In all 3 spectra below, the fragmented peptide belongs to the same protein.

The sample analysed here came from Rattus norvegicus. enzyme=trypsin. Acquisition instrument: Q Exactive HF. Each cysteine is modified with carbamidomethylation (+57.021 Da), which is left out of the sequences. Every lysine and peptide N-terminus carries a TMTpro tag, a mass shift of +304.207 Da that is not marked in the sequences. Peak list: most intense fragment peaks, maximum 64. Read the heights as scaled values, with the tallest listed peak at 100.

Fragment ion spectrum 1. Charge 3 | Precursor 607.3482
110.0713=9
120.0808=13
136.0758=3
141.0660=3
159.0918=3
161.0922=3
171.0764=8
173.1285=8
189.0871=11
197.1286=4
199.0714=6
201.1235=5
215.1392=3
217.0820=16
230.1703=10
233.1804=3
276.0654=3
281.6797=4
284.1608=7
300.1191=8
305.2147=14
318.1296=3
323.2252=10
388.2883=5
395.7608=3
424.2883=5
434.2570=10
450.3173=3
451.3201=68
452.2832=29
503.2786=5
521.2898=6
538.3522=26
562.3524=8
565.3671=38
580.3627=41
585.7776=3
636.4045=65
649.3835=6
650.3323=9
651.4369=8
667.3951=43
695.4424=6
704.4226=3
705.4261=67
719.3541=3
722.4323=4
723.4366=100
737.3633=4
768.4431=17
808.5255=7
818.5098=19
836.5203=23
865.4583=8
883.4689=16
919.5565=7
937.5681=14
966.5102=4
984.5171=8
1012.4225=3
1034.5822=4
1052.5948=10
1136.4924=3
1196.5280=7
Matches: {"FLASLTDTSEK": 0.99}
Labelled peaks:
y1: 451.3201
y2: 580.3627
y3: 667.3951
y4: 768.4431
y5: 883.4689
y6: 984.5171
b1: 452.2832
b2: 565.3671
b3: 636.4045
b4: 723.4366
b5: 836.5203
b6: 937.5681
b7: 1052.5948
y2-18: 562.3524
y2-18^2: 281.6797
y3-18: 649.3835
y5-18: 865.4583
y6-18: 966.5102
b4-18: 705.4261
b5-18: 818.5098
b6-18: 919.5565
b7-18: 1034.5822
a1: 424.2883
a4: 695.4424
a5: 808.5255
TS-28 internal: 161.0922
TS-18 internal: 171.0764
SL-28 internal: 173.1285
TS internal: 189.0871
LT-18 internal: 197.1286
TD-18 internal: 199.0714
SL internal: 201.1235
LT internal: 215.1392
TD internal: 217.0820
TDT-18 internal: 300.1191
TDT internal: 318.1296
F immonium: 120.0808
cleaved tag: 305.2147

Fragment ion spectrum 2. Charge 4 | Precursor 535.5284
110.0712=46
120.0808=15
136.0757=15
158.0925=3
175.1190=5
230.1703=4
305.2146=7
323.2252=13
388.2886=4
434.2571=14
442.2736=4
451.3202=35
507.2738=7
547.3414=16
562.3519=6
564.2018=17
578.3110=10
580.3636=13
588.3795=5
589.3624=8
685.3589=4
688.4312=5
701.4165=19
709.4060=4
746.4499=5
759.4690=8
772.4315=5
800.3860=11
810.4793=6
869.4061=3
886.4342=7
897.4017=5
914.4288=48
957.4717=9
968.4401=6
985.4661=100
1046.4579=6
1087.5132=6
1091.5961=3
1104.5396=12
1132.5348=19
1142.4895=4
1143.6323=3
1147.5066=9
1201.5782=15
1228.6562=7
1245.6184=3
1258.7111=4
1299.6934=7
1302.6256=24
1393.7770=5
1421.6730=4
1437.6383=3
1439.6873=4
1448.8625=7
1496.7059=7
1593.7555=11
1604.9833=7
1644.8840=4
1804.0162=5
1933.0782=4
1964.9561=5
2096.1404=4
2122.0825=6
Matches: {"HENDNAFLANEEK": 0.99}
Labelled peaks:
y1: 451.3202
y2: 580.3636
y3: 709.4060
b1: 442.2736
b3: 685.3589
b4: 800.3860
b5: 914.4288
b6: 985.4661
b7: 1132.5348
b8: 1245.6184
y2-18: 562.3519
b5-17: 897.4017
b6-17: 968.4401
a5: 886.4342
a6: 957.4717
a7: 1104.5396
H immonium: 110.0712
F immonium: 120.0808
cleaved tag: 305.2146

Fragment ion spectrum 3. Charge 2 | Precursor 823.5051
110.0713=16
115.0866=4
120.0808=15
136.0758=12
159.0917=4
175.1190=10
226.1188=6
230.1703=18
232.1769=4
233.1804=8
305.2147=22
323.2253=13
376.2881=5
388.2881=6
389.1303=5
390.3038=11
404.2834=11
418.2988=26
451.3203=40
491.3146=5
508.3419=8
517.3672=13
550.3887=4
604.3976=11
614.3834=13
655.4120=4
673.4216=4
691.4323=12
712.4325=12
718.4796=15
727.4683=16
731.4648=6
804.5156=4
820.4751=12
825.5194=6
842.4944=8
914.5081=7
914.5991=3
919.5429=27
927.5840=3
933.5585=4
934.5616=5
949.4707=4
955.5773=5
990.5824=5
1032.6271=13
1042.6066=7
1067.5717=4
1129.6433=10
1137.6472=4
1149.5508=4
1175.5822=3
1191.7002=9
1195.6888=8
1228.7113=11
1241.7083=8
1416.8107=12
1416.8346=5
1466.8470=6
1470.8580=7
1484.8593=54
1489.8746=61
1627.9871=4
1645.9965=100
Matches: {"IVSSLDLYK": 0.99}
Labelled peaks:
y1: 451.3203
y2: 614.3834
y3: 727.4683
y4: 842.4944
y5: 955.5773
y6: 1042.6066
y7: 1129.6433
y8: 1228.7113
b1: 418.2988
b2: 517.3672
b3: 604.3976
b4: 691.4323
b5: 804.5156
b6: 919.5429
b7: 1032.6271
b8: 1195.6888
b4-18: 673.4216
a1: 390.3038
p: 1645.9965
Y immonium: 136.0758
cleaved tag: 305.2147

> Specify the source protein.
Sacsin (Sacs, D4A1D3).